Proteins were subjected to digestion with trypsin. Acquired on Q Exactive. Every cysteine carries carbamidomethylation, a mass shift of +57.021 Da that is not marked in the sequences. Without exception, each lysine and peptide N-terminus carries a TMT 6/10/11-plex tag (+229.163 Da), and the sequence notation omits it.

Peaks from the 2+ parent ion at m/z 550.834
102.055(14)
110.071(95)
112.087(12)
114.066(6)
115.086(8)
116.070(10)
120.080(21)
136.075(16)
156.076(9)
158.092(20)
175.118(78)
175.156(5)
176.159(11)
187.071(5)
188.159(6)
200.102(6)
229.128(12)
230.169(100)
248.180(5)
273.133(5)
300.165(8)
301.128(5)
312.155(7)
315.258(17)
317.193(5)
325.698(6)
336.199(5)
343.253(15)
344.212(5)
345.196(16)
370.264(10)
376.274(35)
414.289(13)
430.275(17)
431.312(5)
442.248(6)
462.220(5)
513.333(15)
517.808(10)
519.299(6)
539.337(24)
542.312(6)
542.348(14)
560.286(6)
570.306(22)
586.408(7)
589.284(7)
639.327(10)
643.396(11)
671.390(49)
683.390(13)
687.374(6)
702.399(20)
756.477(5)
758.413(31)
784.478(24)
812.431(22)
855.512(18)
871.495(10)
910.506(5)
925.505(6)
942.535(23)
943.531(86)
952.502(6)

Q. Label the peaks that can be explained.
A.
- y1+ +R, 175.12
- y3+ +AA, 317.19
- y4+ +L, 430.28
- y6+ +QE, 687.37
- y7+ +A, 758.41
- b1+ +I, 343.25
- b2+ +A, 414.29
- b3+ +Q, 542.35
- b4+ +E, 671.39
- b5+ +L, 784.48
- b6+ +A, 855.51
- y1-NH3+, 158.09
- y2-NH3+, 229.13
- y3-NH3+, 300.17
- a1+, 315.26
- a4+, 643.40
- a5+, 756.48
- immonium E, 102.06
- immonium R-NH3, 112.09
- intact tag, 230.17

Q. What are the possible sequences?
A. IAQELAAR
Certainty: secure, 99%

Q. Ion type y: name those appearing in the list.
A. y1, y3, y4, y6 and y7.